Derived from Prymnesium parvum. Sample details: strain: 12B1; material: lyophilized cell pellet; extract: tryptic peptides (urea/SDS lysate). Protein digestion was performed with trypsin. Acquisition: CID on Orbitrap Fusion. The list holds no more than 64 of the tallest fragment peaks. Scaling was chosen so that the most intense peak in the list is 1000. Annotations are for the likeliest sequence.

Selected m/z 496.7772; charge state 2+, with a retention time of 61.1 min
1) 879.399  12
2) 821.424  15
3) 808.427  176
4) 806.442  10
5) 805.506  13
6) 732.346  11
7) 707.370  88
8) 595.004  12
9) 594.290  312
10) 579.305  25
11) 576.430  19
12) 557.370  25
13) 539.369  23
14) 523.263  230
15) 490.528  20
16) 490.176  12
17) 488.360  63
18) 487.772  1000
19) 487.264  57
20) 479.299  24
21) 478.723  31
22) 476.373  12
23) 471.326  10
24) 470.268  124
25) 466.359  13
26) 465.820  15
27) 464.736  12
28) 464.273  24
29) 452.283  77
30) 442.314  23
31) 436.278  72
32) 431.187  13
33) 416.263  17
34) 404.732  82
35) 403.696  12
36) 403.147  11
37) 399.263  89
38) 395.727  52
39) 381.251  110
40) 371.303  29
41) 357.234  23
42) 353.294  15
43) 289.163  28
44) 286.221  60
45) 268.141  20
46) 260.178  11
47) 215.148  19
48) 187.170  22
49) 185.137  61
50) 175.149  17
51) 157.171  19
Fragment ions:
ion	m/z
y2 +NR	289.16
y4 +SF	523.26
y5 +A	594.29
y6 +I	707.37
y7 +T	808.43
y7++	404.73
b4	399.26
y7-H2O++	395.73
b4-H2O	381.25
b5-H2O	452.28
precursor-H2O++	487.77
Peptide: LATIASFNR - 99%
Modified residues: none
Elemental formula: C44H73N13O13
Mass error: -5.3 ppm
Matched intensity: 69%
Bond coverage: 5 of 8
Source protein: HTH La-type RNA-binding domain-containing protein (AB1Y20_000339, A0AB34K7Y3)
Protein positions: 66-74
Species: Prymnesium parvum